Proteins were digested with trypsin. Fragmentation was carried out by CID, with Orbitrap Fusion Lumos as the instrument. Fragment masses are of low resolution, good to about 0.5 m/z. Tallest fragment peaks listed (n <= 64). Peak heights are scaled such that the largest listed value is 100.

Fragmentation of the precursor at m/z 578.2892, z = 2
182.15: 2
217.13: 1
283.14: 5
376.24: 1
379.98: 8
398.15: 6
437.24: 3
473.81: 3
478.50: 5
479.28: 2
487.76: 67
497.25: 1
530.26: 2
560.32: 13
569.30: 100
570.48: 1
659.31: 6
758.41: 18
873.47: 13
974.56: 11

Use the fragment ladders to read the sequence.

Since the precursor at m/z 578.2892 has charge 2+, its neutral mass is 1154.564 Da.

y ions, from the C-terminus, starting at water plus a proton (19.018):
y1 182.15: +163.13 = Y
y2 283.14: +100.99 = T
y3 398.15: +115.01 = D
y4 497.25: +99.10 = V
From the end of the y ladder to the whole peptide (MH+): 658.32 = a stretch of undetermined residues

Here is the b series, read from the N-terminus and starting from a proton (1.007):
b? 530.26: +529.25 = maybe H + Y, or N + W, after taking off the terminal +229.16; order not shown
b? 659.31: +129.05 = E
b? 758.41: +99.10 = V
b? 873.47: +115.06 = D
b? 974.56: +101.09 = T
Final b -> MH+ less water: 163.00 = Y

Reading, N- to C-terminus: <529.25>EVDTY (unresolved stretches are given as masses).

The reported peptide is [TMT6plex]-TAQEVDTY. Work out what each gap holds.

- [TMT6plex]-TAQ: calculated 529.306, observed 529.25
Peptide mass: 1154.566 Da (calculated).

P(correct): 0.99
Marked peaks: 182.15 -> y1 | 283.14 -> y2 | 398.15 -> y3 | 497.25 -> y4 | 530.26 -> b3 | 569.30 -> p-H2O 2+ | 659.31 -> b4 | 758.41 -> b5 | 873.47 -> b6 | 974.56 -> b7